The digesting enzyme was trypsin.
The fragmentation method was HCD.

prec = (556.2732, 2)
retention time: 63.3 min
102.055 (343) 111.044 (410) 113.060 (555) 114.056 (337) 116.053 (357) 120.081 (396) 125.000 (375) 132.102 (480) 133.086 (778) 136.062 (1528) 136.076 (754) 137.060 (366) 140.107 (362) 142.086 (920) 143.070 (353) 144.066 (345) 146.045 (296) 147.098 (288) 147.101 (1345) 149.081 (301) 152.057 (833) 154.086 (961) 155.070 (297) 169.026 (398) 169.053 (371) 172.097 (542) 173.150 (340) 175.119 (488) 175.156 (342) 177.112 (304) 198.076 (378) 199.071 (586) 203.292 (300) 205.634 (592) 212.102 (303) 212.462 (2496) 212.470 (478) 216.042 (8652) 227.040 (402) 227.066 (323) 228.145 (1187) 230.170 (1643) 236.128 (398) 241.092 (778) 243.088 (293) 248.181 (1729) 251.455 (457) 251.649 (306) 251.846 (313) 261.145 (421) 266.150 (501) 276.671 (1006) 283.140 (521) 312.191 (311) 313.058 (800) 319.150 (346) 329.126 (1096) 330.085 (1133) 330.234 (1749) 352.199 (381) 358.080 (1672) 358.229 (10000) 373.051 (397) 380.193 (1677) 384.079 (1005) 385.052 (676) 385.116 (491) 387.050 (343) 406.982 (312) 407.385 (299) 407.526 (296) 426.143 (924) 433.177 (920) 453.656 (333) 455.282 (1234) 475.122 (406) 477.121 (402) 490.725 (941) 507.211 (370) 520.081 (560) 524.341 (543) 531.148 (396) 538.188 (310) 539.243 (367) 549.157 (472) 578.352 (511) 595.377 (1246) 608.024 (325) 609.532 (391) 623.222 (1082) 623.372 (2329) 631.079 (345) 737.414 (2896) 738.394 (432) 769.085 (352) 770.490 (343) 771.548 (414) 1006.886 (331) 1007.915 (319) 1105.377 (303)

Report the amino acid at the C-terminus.
It is leucine or isoleucine (L/I).

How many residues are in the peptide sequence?
Number of residues: 7.

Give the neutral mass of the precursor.
1110.532 Da. Working: subtract the proton mass 1.00728 from the m/z, then multiply by 2.

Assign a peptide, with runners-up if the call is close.
[+229.1629]-QPPANY[+79.9663]I (confidence 98%)

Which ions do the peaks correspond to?
y1 at 132.102, imm. Y at 136.076, imm. Y(ph) at 216.042, tag ion at 230.170, internal-PPA at 266.150, internal-PAN at 283.140, a1 at 330.234, b1 at 358.229, internal-PPAN at 380.193, b2 at 455.282, a3 at 524.341, a4 at 595.377, internal-PPANY[+79.9663] at 623.222, b4 at 623.372, b5 at 737.414